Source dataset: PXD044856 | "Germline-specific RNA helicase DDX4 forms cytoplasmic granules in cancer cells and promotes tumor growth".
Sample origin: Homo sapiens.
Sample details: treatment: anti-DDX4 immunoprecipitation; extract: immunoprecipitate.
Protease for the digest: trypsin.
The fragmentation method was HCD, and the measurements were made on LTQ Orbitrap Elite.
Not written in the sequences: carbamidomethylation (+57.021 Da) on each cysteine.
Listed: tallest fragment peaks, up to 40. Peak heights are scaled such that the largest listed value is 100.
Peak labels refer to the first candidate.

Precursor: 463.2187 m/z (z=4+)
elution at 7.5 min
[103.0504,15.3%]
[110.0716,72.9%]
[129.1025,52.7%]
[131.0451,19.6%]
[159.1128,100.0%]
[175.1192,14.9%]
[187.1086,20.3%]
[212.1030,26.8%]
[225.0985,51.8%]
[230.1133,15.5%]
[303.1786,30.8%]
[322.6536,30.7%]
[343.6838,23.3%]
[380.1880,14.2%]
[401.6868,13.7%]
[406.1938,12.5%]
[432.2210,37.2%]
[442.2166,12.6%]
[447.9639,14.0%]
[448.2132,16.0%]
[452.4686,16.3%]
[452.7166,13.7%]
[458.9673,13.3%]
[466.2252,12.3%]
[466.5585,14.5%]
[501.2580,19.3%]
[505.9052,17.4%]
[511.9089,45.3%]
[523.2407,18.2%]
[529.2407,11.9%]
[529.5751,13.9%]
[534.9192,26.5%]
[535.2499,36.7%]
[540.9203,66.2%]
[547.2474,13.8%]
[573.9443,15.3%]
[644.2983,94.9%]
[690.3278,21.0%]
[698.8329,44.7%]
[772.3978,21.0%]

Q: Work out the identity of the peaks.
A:
- y1, 175.1192
- y2, 303.1786
- y3, 432.2210
- y4, 547.2474
- y5, 644.2983
- y5^2+, 322.6536
- y6, 772.3978
- y8^2+, 501.2580
- y9^3+, 380.1880
- y12^2+, 698.8329
- y12^3+, 466.2252
- y13^3+, 511.9089
- y14^3+, 540.9203
- y15^3+, 573.9443
- b1, 131.0451
- b2, 230.1133
- y4-H2O, 529.2407
- y7-NH3^2+, 442.2166
- y12-NH3^2+, 690.3278
- b2-H2O, 212.1030
- a1, 103.0504
- parent-NH3^4+, 458.9673
- int VS-CO, 159.1128
- int VS, 187.1086
- int SH, 225.0985
- imm(H), 110.0716
- y12^3+ iso1, 466.5585

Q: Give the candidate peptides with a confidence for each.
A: (carb)-SVSHGSNHTQKPDEQR, 0.85

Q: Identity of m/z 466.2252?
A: The ion at m/z 466.2252 is y12^3+, corresponding to the last 12 residues (GSNHTQKPDEQR), charge 3+.